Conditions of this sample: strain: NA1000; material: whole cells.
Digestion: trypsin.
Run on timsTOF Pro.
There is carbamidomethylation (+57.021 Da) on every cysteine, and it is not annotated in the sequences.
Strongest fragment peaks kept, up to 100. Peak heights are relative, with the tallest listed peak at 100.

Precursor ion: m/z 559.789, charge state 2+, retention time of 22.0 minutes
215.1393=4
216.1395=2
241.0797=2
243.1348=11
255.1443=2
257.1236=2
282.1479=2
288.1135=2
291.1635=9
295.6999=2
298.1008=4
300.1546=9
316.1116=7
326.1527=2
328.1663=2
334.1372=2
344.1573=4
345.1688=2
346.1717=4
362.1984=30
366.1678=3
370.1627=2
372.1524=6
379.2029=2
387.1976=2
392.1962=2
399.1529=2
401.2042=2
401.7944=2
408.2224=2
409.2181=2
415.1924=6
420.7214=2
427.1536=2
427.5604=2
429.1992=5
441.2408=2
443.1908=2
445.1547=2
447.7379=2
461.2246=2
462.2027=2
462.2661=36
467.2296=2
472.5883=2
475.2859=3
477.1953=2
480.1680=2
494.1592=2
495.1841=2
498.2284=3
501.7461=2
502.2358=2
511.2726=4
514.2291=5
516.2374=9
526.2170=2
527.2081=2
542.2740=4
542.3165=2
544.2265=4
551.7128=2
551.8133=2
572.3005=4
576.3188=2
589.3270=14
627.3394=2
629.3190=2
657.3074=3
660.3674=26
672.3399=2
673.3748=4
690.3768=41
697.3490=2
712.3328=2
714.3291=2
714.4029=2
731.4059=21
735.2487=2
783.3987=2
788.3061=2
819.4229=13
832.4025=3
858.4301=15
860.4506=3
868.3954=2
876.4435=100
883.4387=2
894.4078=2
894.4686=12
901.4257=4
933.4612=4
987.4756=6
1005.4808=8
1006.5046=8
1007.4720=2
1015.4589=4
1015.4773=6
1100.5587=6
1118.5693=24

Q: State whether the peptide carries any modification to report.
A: No.

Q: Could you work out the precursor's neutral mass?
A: A neutral mass of 1117.563 Da follows from (m/z − 1.00728) × 2.

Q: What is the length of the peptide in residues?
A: Peptide length = 10 residues.

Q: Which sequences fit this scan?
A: LEGEEVVTSR - 99%

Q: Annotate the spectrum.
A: 462.2661 y4, 690.3768 y6, 819.4229 y7, 876.4435 y8, 1005.4808 y9, 243.1348 b2, 300.1546 b3, 429.1992 b4, 657.3074 b6, 346.1717 y3-NH3, 401.2042 y7-H2O^2, 858.4301 y8-H2O, 987.4756 y9-H2O, 282.1479 b3-H2O, 215.1393 a2, 1118.5693 prec, 298.1008 internal EGE-H2O, 316.1116 internal EGE, 445.1547 internal EGEE
Likely interfering peptide: EPYAANIAGSK [z=2] - 291.1635 y3, 475.2859 y5, 589.3270 y6, 660.3674 y7, 731.4059 y8, 894.4686 y9